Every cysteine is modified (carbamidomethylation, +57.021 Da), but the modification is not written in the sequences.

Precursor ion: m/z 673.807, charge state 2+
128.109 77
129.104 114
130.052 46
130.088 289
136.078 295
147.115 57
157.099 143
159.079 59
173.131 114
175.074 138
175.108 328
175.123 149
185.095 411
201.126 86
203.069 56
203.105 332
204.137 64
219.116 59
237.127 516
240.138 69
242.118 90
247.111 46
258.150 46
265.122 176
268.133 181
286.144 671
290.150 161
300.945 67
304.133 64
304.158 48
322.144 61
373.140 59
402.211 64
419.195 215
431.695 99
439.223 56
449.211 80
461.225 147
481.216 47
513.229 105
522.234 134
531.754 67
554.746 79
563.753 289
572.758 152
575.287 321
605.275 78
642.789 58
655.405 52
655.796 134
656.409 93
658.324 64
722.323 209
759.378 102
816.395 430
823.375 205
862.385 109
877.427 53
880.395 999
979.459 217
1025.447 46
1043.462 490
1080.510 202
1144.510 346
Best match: TTTYGTM[+15.9949]GVEDR (99%)
Mods: oxidation on M7 | Calculated mass: 1345.5820 Da | Intensity explained: 78% | Bond coverage: 9 of 11 | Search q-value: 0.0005 | Taxon: Carnobacterium divergens
Fragment matches:
- 880.395: y8
- 286.144: b3-H2O
- 237.127: internal TY-CO
- 1043.462: y9
- 816.395: y8-CH4SO
- 185.095: b2-H2O
- 1144.510: y10
- 203.105: b2
- 175.108: a2
- 575.287: y5
- 136.078: immonium Y
- 563.753: y10-H2O(2+)
- 979.459: y9-CH4SO
- 419.195: y3
- 722.323: y6
- 823.375: y7
- 1080.510: y10-CH4SO
- 265.122: internal TY
- 290.150: y2
- 572.758: y10(2+)
- 175.123: y1
- 157.099: internal GV
- 522.234: y9(2+)
- 129.104: internal GV-CO
- 862.385: y8-H2O
- 513.229: y9-H2O(2+)
- 759.378: y7-CH4SO
- 431.695: y8-H2O(2+)
- 449.211: b4-H2O
- 658.324: y6-CH4SO
- 304.133: internal TYG-H2O
- 322.144: internal TYG
- 159.079: internal GT
- 304.158: b3
- 247.111: internal TY-H2O
- 1025.447: y9-H2O

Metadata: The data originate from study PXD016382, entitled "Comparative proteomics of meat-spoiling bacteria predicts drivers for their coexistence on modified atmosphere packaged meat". Experimental condition: material: bacterial cells; medium: meat simulation medium; time: exponential growth phase. Cleavage enzyme: trypsin. How were the spectra acquired? On Q Exactive HF-X, using HCD.